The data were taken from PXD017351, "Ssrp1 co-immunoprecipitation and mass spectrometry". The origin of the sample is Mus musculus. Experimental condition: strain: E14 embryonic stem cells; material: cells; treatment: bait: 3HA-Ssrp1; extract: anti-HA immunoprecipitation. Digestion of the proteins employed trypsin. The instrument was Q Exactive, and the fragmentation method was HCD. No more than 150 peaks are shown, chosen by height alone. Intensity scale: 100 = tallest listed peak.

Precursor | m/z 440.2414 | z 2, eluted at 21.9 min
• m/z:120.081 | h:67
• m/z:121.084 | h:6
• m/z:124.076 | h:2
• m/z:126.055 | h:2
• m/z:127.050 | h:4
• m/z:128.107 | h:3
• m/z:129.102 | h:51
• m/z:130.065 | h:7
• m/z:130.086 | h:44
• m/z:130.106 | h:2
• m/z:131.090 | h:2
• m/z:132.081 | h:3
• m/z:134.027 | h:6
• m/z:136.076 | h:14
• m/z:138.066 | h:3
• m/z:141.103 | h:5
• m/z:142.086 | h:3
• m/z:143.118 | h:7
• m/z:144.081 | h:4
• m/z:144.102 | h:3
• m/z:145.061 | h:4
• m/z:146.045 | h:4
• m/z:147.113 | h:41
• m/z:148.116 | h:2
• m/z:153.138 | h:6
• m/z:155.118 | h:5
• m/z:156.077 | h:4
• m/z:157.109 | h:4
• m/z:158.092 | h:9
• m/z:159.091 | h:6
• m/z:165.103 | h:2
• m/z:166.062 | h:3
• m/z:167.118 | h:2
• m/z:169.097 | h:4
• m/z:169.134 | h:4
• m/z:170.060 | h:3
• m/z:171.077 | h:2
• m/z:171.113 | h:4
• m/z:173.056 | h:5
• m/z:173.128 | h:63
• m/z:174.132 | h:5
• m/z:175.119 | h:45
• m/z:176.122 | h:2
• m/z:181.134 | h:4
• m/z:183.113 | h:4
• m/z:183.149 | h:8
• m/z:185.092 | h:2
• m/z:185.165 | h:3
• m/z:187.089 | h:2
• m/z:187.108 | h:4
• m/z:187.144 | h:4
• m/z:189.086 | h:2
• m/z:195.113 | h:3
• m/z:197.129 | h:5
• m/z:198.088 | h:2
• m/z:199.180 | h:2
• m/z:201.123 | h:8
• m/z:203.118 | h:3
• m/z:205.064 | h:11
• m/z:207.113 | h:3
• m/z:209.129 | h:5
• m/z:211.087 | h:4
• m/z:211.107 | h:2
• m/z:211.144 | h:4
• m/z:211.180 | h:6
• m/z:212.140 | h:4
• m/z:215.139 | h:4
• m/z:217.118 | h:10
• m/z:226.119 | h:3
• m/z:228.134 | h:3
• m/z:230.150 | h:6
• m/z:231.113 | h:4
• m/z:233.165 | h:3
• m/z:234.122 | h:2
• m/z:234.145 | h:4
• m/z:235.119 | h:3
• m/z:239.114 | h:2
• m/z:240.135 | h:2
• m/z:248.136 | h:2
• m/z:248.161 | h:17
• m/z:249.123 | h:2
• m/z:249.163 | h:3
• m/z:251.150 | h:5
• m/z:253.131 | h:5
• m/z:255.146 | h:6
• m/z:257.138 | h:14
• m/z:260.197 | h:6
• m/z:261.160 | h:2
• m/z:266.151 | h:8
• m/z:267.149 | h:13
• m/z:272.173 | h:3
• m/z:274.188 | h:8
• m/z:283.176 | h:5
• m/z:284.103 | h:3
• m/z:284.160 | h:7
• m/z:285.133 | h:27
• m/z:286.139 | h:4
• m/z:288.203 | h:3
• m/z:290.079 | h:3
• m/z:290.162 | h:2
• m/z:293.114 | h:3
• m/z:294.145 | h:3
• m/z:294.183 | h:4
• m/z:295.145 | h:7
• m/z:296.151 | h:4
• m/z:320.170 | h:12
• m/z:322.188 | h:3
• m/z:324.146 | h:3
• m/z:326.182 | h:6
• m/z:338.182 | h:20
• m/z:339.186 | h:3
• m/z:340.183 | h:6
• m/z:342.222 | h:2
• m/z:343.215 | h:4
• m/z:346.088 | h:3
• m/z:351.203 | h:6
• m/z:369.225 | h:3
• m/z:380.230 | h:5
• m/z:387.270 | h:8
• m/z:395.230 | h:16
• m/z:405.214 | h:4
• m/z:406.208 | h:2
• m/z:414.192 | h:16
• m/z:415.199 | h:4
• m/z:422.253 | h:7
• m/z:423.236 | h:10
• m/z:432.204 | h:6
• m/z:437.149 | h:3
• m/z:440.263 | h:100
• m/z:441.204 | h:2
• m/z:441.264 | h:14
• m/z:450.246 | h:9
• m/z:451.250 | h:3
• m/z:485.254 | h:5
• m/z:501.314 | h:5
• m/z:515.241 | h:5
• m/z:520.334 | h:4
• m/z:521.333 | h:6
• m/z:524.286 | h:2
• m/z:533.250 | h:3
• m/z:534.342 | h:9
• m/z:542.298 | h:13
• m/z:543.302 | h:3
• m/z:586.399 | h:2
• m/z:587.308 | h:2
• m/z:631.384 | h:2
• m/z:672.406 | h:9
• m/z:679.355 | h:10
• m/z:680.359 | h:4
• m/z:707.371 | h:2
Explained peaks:
| m/z | ion |
|---|---|
| 147.113 | y1 |
| 248.161 | y2 |
| 395.230 | y3 |
| 542.298 | y4 |
| 679.355 | y5 |
| 340.183 | y5(2+) |
| 201.123 | b2 |
| 338.182 | b3 |
| 485.254 | b4 |
| 129.102 | y1-H2O |
| 130.086 | y1-NH3 |
| 230.150 | y2-H2O |
| 524.286 | y4-H2O |
| 183.113 | b2-H2O |
| 320.170 | b3-H2O |
| 234.122 | b4-H2O(2+) |
| 173.128 | a2 |
| 432.204 | int HFF |
| 533.250 | int HFFT |
| 120.081 | imm. F |
| 121.084 | imm. F iso1 |
| 130.106 | y1-H2O iso1 |
| 131.090 | y1-NH3 iso1 |
| 148.116 | y1 iso1 |
| 174.132 | a2 iso1 |
| 249.163 | y2 iso1 |
| 339.186 | b3 iso1 |
| 543.302 | y4 iso1 |
| 680.359 | y5 iso1 |
Assignment: SLHFFTK
Conf.: very likely
Modifications: none
Calculated monoisotopic mass: 878.4650 Da
Explained intensity: 37%
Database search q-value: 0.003
Source protein: Guanine nucleotide-binding protein-like 3 (Gnl3, Q8CI11)
Protein's organism: Mus musculus
Specificity: one end was not made by the enzyme
Order not shown by the fragments: S1-L2